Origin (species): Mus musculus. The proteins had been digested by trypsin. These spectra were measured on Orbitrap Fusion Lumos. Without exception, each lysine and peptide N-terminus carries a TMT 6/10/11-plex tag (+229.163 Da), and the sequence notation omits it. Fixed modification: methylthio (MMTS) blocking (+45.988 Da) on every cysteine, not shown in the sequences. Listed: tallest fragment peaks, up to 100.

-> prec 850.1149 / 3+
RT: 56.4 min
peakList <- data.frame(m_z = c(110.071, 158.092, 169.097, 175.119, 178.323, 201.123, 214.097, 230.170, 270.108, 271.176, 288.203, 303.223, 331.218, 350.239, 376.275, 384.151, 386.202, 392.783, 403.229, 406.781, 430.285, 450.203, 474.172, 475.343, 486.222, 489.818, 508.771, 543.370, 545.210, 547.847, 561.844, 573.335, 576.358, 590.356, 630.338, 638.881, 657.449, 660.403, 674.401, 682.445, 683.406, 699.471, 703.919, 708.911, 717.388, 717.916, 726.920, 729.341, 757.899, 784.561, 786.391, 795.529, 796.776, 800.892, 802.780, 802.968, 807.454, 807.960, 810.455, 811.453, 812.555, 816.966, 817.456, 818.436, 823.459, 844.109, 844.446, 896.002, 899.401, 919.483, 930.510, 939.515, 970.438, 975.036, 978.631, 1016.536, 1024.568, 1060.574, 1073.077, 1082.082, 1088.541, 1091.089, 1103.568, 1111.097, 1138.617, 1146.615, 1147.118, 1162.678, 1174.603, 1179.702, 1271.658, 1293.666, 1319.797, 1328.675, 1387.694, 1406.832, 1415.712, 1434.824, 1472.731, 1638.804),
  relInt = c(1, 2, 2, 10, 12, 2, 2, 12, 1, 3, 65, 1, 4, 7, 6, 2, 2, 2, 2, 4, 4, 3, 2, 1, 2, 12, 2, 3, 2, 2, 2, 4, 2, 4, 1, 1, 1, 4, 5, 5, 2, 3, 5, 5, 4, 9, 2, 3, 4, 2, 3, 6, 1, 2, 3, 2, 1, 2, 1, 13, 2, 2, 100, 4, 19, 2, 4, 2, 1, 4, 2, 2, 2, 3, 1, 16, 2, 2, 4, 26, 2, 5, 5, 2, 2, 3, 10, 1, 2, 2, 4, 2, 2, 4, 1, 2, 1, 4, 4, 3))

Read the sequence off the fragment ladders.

The precursor m/z of 850.1149 at charge 3+ translates to a neutral mass of 2547.323 Da.

For the y series, read from the C-terminus and start from water plus a proton (19.018):
y1 175.119: +156.101 = R
y2 288.203: +113.084 = L/I
y3 403.229: +115.026 = D
y5 573.335: +170.106 = a gap that fits A + V, or G + L/I (order open)
y7 717.388: +144.053 = a gap that fits G + S (order open)
y8 818.436: +101.048 = T
y9 919.483: +101.047 = T
y10 1016.536: +97.053 = P
y11 1103.568: +87.032 = S
y12 1174.603: +71.035 = A
y13 1271.658: +97.055 = P
y14 1328.675: +57.017 = G
y15 1415.712: +87.037 = S
y16 1472.731: +57.019 = G
MH+ - last y ion: 1075.60 = an unread stretch

b series read N-terminus first; origin at a proton (1.007):
b1 331.218: +330.211 = T with the terminal +229.16
b2 430.285: +99.067 = V
b3 543.370: +113.085 = L/I
b4 699.471: +156.101 = R
b5 812.555: +113.084 = L/I

Between the cleavages of b 812.555 and y 1472.731, by the precursor mass: 264.05 = an unread stretch

Together the steps give TVLRL(264.05 Da)GSGPASPTT(144.053 Da)(170.106 Da)DLR, with each open stretch written as its mass. Mass does not tell L from I, so L stands for either.

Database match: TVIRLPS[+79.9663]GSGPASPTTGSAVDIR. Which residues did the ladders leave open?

PS[+79.9663] accounts for the 264.05 gap (calc. 264.051).
GS accounts for the 144.053 gap (calc. 144.053).
AV accounts for the 170.106 gap (calc. 170.106).
Peptide mass: 2547.326 Da (calculated).

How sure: 99%
Labelled peaks: 817.456 [p-H3PO4 3+]; 288.203 [y2]; 1082.082 [b21-H3PO4 2+]; 1016.536 [y10]; 230.170 [cleaved tag]; 489.818 [b7-H3PO4 2+]; 175.119 [y1]; 717.916 [b13-H3PO4 2+]; 350.239 [b4 2+]; 795.529 [b5-NH3]; 1103.568 [y11]; 682.445 [b4-NH3]; 674.401 [b12-H3PO4 2+]; 717.388 [y7]; 818.436 [y8]; 1472.731 [y16]; 590.356 [b10-H3PO4 2+]; 1434.824 [b13-H3PO4]; 331.218 [b1]; 573.335 [y5]; 757.899 [b13-H2O 2+]; 406.781 [b5 2+]; 844.446 [p-NH3 3+]; 1271.658 [y13]; 919.483 [y9]; 430.285 [b2]; 1328.675 [y14]; 975.036 [b19-H3PO4 2+]; 1638.804 [y18-H3PO4]; 699.471 [b4]; 543.370 [b3]; 271.176 [y2-NH3]; 1024.568 [b20-H3PO4 2+]; 561.844 [b9-H3PO4 2+]; 896.002 [b17-H3PO4 2+]; 939.515 [b18-H3PO4 2+]; 1174.603 [y12]; 812.555 [b5]; 816.966 [b15-H3PO4 2+]; 1060.574 [y22-H3PO4 2+]; 158.092 [y1-NH3]; 1138.617 [b22-H3PO4 2+]; 784.561 [a5]; 403.229 [y3]; 1179.702 [b10-H3PO4]; 844.109 [p-H2O 3+]; 386.202 [y3-NH3]; 508.771 [y10 2+]; 169.097 [int. PA]; 638.881 [b11-H3PO4 2+]; 978.631 [b7-H3PO4]; 1415.712 [y15]; 303.223 [a1]; 630.338 [b10-H2O 2+]